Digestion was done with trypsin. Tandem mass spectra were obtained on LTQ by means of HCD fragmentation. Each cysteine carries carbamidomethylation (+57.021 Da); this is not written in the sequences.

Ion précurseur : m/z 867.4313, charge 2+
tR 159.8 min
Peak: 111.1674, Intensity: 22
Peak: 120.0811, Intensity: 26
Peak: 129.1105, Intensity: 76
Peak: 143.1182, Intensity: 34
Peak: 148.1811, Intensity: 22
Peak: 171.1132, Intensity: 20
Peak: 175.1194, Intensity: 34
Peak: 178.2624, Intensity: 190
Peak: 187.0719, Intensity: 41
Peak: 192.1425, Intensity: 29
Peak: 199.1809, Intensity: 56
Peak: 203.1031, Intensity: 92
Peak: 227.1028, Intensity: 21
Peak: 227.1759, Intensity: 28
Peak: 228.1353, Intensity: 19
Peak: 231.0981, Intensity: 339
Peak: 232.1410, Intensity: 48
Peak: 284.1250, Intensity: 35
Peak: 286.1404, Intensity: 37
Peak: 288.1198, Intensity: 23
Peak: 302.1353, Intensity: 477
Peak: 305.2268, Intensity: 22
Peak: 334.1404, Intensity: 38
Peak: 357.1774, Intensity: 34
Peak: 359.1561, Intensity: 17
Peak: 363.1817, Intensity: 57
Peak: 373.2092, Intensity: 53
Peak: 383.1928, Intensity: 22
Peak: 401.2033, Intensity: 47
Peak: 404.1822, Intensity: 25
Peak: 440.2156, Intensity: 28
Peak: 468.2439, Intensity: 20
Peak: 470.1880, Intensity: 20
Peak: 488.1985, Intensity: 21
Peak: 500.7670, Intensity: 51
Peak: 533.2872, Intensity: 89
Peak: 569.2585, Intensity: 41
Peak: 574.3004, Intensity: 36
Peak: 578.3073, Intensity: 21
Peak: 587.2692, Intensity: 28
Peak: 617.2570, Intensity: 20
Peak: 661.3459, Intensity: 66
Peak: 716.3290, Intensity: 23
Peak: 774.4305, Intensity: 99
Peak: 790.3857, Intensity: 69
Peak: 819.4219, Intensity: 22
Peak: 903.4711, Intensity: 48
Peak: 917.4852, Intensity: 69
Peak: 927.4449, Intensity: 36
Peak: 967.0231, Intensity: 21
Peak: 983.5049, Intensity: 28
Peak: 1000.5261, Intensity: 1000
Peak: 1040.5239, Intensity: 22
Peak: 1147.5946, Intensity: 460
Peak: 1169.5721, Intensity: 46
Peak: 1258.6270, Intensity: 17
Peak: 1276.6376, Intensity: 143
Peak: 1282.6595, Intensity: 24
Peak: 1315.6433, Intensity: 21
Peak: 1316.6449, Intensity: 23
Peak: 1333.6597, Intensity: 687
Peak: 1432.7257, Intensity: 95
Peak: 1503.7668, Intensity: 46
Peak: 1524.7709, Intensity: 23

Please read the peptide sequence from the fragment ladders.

Precursor m/z = 867.4313, charge = 2+, neutral mass = 1732.848 Da.

y series (read from the C-terminus; start 19.018, water plus a proton):
y1 175.1194: +156.1016 = R
y2 232.1410: +57.0216 = G
y3 363.1817: +131.0407 = M
y5 533.2872: +170.1055 = a gap that may be A + V, or G + L/I (this step gives no order)
y6 661.3459: +128.0587 = Q
y7 774.4305: +113.0846 = L/I
y8 903.4711: +129.0406 = E
y9 1000.5261: +97.0550 = P
y10 1147.5946: +147.0685 = F
y11 1276.6376: +129.0430 = E
y12 1333.6597: +57.0221 = G
y13 1432.7257: +99.0660 = V
y14 1503.7668: +71.0411 = A
Spacing between the final y ion and MH+: 230.09 = a gap that may be E + T (this step gives no order)

b ladder from the N-terminus, baseline proton = 1.007:
b2 231.0981: +230.0908 = a gap that may be E + T, or M + V (this step gives no order)
b3 302.1353: +71.0372 = A
b4 401.2033: +99.0680 = V
b? 587.2692: +186.0659 = a gap that may be W, or A + D, or E + G (this step gives no order)

These steps get as far as (230.0908 Da)AVGEFPELQ(170.1055 Da)MGR, leaving the gaps open. Read L as L or I.

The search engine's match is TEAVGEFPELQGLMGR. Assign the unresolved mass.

TE weighs 230.090, for the gap of 230.0908.
GL weighs 170.106, for the gap of 170.1055.
Its calculated mass is 1732.845 Da, and the precursor gives 1732.848.

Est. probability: 0.99
Fragment ions: 1000.5261 [y(9)], 1333.6597 [y(12)], 302.1353 [b(3)], 1147.5946 [y(10)], 231.0981 [b(2)], 1276.6376 [y(11)], 774.4305 [y(7)], 1432.7257 [y(13)], 203.1031 [a(2)], 533.2872 [y(5)], 661.3459 [y(6)], 363.1817 [y(3)], 373.2092 [a(4)], 500.7670 [y(9)^2], 903.4711 [y(8)], 232.1410 [y(2)], 401.2033 [b(4)], 1503.7668 [y(14)], 187.0719 [internal GE], 569.2585 [b(6)-H2O], 334.1404 [internal GEF], 286.1404 [internal VGE], 574.3004 [y(10)^2], 284.1250 [b(3)-H2O], 143.1182 [internal AV-CO], 175.1194 [y(1)], 357.1774 [internal EAVG], 587.2692 [b(6)], 983.5049 [y(9)-NH3], 440.2156 [b(5)-H2O], 120.0811 [immonium F], 1316.6449 [y(12)-H2O+i], 716.3290 [b(7)-H2O], 383.1928 [b(4)-H2O], 227.1028 [internal PE], 1315.6433 [y(12)-H2O], 468.2439 [internal PELQ], 171.1132 [internal AV], 228.1353 [internal AVG], 1258.6270 [y(11)-H2O]
Likely co-fragmented peptide: IIGETGVVPVINQIELHPDFQQR/3 at m/z 868.14, with 227.1759 [b(2)], 578.3073 [y(4)], 790.3857 [y(6)], 927.4449 [y(7)], 1040.5239 [y(8)], 1169.5721 [y(9)], 1282.6595 [y(10)]